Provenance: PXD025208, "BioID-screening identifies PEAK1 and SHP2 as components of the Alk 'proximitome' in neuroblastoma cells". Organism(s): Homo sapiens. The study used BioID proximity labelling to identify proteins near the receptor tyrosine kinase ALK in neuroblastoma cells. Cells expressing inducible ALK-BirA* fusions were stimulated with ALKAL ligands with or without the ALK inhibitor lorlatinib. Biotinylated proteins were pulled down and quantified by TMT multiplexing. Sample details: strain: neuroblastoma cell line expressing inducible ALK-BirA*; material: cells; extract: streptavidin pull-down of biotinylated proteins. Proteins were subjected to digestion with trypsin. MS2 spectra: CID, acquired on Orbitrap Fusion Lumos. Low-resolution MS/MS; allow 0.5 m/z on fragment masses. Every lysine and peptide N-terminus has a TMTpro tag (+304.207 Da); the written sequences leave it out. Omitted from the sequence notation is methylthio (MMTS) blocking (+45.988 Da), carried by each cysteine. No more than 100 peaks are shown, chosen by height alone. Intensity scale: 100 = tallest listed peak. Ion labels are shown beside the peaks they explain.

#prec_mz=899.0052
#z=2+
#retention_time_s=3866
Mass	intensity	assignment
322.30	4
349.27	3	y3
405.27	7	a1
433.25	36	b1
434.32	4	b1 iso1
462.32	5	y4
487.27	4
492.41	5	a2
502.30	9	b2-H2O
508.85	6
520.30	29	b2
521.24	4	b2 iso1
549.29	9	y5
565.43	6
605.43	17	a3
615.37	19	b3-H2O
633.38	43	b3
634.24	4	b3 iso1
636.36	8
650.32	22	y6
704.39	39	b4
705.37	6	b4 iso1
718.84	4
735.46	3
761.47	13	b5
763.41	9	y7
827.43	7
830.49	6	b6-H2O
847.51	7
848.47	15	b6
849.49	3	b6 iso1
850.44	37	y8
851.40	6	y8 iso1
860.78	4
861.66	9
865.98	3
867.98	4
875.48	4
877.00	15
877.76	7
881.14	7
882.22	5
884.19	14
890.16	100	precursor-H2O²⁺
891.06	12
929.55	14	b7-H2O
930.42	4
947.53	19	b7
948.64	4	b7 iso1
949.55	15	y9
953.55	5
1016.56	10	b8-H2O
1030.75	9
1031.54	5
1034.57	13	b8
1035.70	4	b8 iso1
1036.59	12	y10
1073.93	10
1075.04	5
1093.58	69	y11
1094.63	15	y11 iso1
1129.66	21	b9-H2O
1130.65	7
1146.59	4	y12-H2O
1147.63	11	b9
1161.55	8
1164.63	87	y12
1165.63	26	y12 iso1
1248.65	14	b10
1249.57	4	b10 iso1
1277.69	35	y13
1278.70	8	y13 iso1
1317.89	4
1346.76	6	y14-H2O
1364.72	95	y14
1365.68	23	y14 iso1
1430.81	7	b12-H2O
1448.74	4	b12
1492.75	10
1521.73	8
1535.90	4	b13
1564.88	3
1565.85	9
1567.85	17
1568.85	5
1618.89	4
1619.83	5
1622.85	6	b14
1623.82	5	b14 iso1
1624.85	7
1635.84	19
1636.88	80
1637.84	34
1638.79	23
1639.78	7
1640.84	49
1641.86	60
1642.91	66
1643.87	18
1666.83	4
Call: QSIAGSVSITSLSSR (confident, 99%)
Modified residues: only the fixed ones
Monoisotopic mass: 1795.9964 Da
Mass error: -0.3 ppm
Matched intensity: 61%
Bond coverage: 14 of 14
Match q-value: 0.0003
Organism: Homo sapiens
Residues the ladder does not order: none